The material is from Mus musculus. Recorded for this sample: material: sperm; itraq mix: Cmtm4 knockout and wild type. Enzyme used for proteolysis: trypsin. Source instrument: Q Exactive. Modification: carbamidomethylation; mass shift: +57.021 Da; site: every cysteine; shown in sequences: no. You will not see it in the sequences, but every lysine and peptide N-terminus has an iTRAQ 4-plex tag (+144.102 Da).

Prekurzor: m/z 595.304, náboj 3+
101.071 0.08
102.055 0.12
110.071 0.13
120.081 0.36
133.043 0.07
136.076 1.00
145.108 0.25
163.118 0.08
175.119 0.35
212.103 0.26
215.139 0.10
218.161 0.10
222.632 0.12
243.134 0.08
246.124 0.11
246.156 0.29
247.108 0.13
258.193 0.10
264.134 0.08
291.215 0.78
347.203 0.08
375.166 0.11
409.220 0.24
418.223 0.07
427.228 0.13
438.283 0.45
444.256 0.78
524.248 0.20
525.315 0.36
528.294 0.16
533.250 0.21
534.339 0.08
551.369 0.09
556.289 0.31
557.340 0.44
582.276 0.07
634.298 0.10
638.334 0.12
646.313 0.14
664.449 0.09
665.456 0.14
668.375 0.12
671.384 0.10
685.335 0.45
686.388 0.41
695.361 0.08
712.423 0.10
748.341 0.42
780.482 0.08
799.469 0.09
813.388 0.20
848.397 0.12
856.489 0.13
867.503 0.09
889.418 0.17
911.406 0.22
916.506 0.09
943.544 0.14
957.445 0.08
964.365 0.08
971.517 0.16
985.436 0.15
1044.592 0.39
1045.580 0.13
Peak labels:
101.071 imm. Q
102.055 imm. E
120.081 imm. F
136.076 imm. Y
145.108 intact tag
175.119 y1
215.139 LE-CO internal
218.161 a1
222.632 y4++
243.134 LE internal
246.156 b1
347.203 y3
409.220 b2
427.228 y4-NH3
444.256 y4
528.294 a3
556.289 b3
557.340 y5
668.375 y6-H2O
685.335 b4
686.388 y6
799.469 y7
813.388 b5
856.489 y8
957.445 a7
971.517 y9
985.436 b7
Candidate: TYFEQN(deam)GLELPTAR (confidence 0.99)
Elemental formula: C77[13C]3H122N19[15N]O26 | Share of listed intensity explained: 52% | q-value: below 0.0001 | From protein: Coiled-coil domain-containing protein 39 (Ccdc39, Q9D5Y1) | Measured neutral mass: 1782.890 Da | Residues whose order the peaks leave open: T12-A13